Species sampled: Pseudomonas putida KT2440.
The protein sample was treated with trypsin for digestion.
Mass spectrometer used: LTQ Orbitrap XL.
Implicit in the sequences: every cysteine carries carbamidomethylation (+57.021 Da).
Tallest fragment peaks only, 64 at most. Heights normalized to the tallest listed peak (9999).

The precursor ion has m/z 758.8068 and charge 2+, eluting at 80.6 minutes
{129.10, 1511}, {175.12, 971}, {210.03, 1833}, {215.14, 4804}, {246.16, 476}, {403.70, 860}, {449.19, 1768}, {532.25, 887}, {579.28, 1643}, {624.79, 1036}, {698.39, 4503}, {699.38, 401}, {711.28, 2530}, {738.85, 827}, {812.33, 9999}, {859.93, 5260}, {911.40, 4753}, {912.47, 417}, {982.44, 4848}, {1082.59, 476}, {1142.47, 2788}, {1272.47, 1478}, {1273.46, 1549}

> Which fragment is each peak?
m/z 175.12: y1 +R
m/z 449.19: y3 +NC
m/z 711.28: y5 +FD
m/z 812.33: y6 +T
m/z 911.40: y7 +V
m/z 982.44: y8 +A
m/z 1142.47: y9 +C

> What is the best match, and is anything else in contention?
ASDTCAVTFDNCR [probable]